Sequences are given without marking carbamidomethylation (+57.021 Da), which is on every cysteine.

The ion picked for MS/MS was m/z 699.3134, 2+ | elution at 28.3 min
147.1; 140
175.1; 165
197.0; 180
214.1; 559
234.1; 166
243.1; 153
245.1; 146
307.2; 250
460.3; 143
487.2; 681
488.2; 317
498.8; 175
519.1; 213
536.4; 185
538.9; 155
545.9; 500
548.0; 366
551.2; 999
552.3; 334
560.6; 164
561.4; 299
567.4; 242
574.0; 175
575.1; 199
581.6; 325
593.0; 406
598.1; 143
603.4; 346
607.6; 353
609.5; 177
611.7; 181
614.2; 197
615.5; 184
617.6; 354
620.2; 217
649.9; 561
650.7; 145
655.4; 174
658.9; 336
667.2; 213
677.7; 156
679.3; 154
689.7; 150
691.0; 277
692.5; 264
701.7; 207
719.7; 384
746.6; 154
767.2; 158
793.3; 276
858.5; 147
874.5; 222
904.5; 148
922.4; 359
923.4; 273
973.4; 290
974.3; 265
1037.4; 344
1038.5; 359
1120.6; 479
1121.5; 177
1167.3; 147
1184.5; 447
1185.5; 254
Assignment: VNFDENKPM[Oxidation]CK
Confidence in the match: 99%
Modified residues: oxidation on M9; Molecular formula: C58H92N16O20S2; Theoretical neutral mass: 1396.6115 Da; Error: +0.5 ppm; Backbone bonds with an ion: 9 of 10; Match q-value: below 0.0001; Measured neutral mass: 1396.612 Da
Ions assigned:
147.1	y1
307.2	y2
551.2	y4
679.3	y5
793.3	y6
922.4	y7
1037.4	y8
519.1	y8^2+
1184.5	y9
593.0	y9^2+
649.9	y10^2+
214.1	b2
197.0	b2-17
552.3	y4 isotope
1185.5	y9 isotope

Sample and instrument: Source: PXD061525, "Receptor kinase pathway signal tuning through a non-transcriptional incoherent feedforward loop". Species: Arabidopsis thaliana. Protease: trypsin. Instrument of acquisition: Orbitrap Fusion. Fragment masses are of low resolution, good to about 0.5 m/z.